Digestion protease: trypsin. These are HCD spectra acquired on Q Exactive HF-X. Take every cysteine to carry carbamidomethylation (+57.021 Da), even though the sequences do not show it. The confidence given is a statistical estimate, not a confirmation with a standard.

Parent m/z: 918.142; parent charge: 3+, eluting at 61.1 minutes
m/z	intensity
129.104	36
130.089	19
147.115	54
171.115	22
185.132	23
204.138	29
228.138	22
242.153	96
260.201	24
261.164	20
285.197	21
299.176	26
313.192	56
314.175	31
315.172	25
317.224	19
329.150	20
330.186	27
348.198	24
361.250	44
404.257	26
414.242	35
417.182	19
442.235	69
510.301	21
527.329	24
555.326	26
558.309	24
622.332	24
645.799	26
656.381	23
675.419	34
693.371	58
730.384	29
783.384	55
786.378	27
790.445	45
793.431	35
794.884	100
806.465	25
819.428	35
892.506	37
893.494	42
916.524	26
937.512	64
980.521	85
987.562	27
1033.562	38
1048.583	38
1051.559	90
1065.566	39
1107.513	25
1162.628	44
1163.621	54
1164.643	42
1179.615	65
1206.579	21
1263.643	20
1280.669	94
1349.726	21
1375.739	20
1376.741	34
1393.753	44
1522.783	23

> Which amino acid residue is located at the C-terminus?
K (lysine).

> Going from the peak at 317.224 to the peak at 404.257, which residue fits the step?
A gap of 87.033 fits serine (S), residue mass 87.032.

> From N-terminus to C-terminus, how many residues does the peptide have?
27 residues.

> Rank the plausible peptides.
1. DKATSNICSNQALNALASSIAM[Oxidation]ASLGK, high, 99%

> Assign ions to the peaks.
129.104 -> y1-H2O, 130.089 -> y1-NH3, 147.115 -> y1, 204.138 -> y2, 299.176 -> internal-ALN, 315.172 -> b3, 317.224 -> y3, 404.257 -> y4, 622.332 -> y6, 645.799 -> b12^2, 693.371 -> y7, 730.384 -> b7, 786.378 -> b15-NH3^2, 794.884 -> b15^2, 806.465 -> y8, 893.494 -> y9, 916.524 -> y10-CH4SO, 980.521 -> y10, 987.562 -> y11-CH4SO, 1051.559 -> y11, 1164.643 -> y12, 1349.726 -> y14
Likely interfering peptide: GALAELTNQFDSNLTIK/2 at m/z 917.99, with 242.153 -> b3, 260.201 -> y2, 313.192 -> b4, 361.250 -> y3, 442.235 -> b5, 555.326 -> b6, 790.445 -> y7, 937.512 -> y8, 1179.615 -> y10, 1280.669 -> y11, 1393.753 -> y12